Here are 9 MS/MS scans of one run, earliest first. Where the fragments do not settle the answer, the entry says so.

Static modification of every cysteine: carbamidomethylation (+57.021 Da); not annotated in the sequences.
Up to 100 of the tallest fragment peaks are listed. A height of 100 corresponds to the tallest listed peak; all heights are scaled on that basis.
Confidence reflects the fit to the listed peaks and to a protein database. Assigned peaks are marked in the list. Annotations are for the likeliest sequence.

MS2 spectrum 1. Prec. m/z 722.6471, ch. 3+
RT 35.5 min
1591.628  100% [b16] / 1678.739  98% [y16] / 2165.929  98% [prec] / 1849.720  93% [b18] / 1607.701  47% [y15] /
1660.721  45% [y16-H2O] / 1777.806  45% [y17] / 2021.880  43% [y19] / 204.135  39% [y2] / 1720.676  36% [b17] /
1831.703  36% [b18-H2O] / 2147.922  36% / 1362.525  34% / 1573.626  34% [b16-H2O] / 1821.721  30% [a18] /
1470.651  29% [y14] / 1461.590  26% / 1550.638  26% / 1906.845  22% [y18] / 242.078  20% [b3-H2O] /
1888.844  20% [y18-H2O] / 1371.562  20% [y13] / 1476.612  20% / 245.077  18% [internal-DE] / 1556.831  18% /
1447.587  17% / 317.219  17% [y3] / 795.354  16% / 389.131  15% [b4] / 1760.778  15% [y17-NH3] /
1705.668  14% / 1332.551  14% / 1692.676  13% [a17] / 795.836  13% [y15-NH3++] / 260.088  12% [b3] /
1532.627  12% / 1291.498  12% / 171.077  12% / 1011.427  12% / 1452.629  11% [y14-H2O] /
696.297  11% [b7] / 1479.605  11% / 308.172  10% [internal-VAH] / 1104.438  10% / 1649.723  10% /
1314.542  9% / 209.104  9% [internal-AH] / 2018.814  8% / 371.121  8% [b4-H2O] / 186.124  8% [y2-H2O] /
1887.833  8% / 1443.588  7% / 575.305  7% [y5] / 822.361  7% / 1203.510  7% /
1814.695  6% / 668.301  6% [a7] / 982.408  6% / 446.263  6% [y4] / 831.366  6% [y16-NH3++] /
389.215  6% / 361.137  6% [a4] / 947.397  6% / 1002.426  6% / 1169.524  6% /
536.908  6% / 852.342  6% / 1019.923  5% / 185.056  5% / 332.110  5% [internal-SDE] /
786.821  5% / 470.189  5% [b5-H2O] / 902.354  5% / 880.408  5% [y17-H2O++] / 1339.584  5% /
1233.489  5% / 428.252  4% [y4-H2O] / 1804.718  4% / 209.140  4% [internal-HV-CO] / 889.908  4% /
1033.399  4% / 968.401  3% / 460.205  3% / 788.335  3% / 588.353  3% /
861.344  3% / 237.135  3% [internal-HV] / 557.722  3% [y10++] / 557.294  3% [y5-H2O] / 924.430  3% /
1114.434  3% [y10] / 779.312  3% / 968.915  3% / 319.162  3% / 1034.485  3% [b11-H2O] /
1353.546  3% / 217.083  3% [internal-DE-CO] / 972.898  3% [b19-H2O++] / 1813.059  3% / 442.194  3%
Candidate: GSDEVAHVASVSANNDEEIGK + a calcium ion in place of two protons (+37.947 Da) (site open) 90%
Protein: Chaperonin GroEL (groL, A0A0B7GQ81)
Residues: 139-159

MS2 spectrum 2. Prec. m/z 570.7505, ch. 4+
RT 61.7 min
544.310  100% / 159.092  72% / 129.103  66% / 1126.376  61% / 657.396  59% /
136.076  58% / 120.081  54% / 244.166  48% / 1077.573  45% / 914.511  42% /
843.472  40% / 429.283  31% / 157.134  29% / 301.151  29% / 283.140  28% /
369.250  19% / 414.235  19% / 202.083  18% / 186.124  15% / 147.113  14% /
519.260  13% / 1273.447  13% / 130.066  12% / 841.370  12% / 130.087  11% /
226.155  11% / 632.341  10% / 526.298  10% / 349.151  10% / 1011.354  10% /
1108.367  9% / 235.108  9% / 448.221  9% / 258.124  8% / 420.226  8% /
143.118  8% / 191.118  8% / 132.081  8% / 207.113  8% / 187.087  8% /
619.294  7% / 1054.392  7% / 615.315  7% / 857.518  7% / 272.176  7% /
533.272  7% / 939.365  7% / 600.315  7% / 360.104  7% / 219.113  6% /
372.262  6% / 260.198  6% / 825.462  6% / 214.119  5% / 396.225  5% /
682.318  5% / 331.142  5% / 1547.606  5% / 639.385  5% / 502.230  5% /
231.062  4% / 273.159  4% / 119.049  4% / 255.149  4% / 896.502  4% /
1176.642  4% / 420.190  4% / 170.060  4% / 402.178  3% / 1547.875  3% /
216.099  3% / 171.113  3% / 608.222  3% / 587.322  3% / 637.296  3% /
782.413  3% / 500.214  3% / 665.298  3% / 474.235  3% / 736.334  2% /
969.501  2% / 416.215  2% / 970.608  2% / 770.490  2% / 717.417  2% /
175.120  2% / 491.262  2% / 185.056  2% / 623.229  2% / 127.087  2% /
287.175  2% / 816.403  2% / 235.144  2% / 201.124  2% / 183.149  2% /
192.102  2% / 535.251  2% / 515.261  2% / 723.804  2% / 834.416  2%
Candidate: unidentified

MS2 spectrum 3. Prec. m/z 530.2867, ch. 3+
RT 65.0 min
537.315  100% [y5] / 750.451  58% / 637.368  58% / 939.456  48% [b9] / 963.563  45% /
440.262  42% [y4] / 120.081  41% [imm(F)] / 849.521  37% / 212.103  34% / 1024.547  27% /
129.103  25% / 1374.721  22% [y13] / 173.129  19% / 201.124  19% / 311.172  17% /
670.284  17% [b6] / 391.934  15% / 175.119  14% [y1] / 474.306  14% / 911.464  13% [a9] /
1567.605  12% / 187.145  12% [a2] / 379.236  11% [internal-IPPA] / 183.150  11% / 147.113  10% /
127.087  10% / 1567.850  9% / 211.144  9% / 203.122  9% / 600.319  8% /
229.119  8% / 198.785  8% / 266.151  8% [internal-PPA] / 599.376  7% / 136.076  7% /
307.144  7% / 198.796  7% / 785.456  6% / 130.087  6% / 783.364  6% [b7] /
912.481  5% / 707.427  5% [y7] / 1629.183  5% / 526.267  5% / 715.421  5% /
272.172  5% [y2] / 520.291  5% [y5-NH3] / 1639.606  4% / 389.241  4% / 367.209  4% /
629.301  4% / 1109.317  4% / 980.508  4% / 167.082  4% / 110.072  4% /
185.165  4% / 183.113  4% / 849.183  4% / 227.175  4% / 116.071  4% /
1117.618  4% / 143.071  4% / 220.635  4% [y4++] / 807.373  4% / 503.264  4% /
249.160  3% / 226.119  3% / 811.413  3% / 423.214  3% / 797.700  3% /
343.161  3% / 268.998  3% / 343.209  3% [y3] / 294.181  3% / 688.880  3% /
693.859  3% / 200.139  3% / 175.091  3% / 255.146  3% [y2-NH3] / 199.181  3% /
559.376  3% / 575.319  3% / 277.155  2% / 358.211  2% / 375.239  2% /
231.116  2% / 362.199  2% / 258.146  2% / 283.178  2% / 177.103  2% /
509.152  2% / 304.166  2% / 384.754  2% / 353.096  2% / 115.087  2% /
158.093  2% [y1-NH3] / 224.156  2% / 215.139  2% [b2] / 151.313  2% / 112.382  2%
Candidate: TLGNFDLVGIPPAPR and a sodium ion in place of a proton (+21.982 Da), position not fixed by the fragments 90%

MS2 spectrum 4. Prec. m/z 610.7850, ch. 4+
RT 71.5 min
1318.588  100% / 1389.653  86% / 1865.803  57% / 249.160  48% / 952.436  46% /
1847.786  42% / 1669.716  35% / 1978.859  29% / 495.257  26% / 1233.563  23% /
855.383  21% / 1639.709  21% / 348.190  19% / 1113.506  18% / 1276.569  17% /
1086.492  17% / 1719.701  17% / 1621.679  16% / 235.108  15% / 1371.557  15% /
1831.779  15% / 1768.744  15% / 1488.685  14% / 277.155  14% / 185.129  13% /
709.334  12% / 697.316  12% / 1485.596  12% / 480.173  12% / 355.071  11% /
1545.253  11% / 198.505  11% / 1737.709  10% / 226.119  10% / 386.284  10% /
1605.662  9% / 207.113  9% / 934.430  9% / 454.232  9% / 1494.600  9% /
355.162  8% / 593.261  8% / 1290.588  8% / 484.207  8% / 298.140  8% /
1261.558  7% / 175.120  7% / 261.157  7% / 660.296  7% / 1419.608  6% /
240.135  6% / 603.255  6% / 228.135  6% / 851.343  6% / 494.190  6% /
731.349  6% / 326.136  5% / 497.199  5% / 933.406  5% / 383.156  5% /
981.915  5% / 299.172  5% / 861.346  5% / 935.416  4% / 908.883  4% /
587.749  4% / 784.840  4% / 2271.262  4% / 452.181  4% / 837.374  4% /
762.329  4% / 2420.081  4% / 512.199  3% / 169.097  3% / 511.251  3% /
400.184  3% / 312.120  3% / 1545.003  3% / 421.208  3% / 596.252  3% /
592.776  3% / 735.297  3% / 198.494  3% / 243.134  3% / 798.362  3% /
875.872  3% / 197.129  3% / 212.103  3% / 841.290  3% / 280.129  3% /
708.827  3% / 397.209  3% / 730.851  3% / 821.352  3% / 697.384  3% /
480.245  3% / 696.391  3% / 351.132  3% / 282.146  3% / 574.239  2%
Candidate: no confident match

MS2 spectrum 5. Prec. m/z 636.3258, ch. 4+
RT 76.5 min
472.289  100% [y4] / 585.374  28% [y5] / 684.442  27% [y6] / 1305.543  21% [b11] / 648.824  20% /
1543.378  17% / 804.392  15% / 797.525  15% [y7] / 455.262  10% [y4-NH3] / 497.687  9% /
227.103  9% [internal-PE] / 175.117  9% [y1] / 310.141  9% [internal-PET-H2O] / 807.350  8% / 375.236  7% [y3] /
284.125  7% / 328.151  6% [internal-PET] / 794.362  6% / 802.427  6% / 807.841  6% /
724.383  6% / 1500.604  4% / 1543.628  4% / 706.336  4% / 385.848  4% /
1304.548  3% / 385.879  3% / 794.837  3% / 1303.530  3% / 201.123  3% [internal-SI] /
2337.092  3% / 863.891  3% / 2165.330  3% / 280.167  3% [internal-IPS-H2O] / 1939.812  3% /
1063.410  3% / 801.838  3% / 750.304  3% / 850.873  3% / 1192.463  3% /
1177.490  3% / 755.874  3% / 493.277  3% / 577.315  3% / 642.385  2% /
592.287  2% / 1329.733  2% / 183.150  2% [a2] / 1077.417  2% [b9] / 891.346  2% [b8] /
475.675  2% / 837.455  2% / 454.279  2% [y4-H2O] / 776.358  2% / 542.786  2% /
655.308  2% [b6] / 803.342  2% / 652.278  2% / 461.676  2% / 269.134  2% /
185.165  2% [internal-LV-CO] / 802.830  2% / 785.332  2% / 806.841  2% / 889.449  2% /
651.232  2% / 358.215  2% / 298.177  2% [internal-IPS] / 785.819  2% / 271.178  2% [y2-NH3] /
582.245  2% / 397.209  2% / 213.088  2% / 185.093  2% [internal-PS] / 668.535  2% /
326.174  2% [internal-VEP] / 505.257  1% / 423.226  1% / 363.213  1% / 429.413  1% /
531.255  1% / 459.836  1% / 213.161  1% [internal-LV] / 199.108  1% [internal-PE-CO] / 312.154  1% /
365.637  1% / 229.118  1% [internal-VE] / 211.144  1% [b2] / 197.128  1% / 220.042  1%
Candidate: IPESNNPDWVEPETILVIPSIR + an aluminium ion in place of three protons (+23.958 Da) (site open) 90%
Protein: Membrane protein TmpB (FUT82_12895, A0AAE6IVN6)
Residues: 333-354

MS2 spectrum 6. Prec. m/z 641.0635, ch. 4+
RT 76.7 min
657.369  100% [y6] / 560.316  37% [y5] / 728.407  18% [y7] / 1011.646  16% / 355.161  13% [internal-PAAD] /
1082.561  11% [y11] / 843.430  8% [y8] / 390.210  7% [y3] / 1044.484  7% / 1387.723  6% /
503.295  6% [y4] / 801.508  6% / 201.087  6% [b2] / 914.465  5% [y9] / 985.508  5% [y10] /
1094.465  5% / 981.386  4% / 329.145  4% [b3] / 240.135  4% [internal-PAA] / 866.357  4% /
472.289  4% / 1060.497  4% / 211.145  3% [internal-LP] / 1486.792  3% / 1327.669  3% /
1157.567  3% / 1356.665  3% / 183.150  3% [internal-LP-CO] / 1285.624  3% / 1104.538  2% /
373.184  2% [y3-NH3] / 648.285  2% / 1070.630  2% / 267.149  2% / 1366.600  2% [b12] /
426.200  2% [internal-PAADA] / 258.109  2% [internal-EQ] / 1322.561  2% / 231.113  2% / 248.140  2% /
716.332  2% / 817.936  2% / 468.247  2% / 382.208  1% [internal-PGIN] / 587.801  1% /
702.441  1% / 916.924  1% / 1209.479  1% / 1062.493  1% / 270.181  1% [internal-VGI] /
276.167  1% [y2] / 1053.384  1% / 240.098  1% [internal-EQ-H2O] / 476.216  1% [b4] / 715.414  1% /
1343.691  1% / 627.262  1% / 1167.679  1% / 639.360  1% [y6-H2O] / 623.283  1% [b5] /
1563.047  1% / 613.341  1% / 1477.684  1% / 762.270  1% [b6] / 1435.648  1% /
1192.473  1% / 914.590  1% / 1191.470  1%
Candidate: AEQFFDSTFVGILPAADAPGINTR with an aluminium ion in place of three protons (+23.958 Da); the site is not settled 90%

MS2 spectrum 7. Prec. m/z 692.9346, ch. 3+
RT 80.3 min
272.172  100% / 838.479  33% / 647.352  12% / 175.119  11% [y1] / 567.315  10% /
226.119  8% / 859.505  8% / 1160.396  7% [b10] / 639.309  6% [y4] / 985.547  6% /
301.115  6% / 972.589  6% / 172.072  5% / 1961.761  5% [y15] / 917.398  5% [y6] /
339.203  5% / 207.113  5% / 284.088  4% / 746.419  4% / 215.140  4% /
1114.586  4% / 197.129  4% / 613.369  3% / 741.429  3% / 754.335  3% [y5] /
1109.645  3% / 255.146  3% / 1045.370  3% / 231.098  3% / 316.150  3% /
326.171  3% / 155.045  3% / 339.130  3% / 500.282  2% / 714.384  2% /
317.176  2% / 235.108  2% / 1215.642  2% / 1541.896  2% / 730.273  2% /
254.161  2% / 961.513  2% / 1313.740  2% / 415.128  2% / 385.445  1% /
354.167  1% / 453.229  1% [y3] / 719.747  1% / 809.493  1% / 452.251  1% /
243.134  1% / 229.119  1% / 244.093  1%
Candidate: DSAGNWVNYDYDWMFR with a calcium ion in place of two protons (+37.947 Da); the site is not settled 40% or anything else 60%

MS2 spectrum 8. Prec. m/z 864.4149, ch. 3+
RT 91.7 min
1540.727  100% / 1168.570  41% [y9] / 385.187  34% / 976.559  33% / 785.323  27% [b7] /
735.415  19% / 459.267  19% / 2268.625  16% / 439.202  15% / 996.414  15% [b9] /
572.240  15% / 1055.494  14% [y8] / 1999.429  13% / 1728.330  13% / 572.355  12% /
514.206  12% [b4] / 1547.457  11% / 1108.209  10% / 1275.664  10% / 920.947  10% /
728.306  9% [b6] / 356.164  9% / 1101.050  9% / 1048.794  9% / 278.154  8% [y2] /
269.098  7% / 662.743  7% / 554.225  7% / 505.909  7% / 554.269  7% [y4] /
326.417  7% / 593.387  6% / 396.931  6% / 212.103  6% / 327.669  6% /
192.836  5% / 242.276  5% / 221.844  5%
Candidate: HNFDVN(+0.98)GPNINTVIDCLLFEMK 85% or anything else 15%
Modified residues: deamidation on N6
Precursor error: +1.3 ppm
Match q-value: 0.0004
Protein: Hexokinase (FUT82_04650, A0A0B7GQK8)
Residues: 14-35

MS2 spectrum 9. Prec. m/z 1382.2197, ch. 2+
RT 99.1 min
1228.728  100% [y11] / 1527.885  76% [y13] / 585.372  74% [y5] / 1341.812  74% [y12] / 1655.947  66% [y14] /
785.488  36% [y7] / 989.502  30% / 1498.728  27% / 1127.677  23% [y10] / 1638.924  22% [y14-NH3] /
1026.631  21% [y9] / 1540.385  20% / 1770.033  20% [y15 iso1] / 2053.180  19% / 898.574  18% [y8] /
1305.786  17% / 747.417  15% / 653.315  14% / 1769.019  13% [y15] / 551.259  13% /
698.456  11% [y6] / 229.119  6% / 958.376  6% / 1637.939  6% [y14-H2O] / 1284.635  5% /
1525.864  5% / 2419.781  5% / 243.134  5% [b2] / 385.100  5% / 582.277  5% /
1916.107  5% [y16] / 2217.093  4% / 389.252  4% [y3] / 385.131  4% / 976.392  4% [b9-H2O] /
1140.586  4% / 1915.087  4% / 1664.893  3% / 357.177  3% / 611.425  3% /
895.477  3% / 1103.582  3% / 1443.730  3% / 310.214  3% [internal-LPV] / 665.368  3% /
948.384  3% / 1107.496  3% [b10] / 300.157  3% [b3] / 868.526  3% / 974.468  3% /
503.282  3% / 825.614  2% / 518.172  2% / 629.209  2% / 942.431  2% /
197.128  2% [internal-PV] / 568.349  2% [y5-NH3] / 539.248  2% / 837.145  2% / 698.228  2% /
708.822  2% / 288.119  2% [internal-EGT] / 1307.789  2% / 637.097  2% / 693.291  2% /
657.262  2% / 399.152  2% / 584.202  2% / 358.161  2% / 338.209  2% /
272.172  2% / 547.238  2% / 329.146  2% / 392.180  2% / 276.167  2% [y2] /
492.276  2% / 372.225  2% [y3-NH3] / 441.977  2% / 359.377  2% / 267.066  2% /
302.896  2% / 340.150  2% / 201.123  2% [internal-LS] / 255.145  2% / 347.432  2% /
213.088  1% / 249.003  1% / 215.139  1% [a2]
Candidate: LEGTEDDSFIQWITTQLSLPVLTR with an M+1 precursor 99%
Modified residues: none
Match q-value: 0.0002
Protein: Uncharacterized protein (FUT82_13770, A0A0B7GQJ2)
Residues: 173-196

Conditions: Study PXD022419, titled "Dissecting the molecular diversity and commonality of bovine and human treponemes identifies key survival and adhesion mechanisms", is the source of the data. Sample details: organism: Treponema phagedenis; material: cell pellet. The peptides come from proteins digested with trypsin. MS instrument: Q Exactive.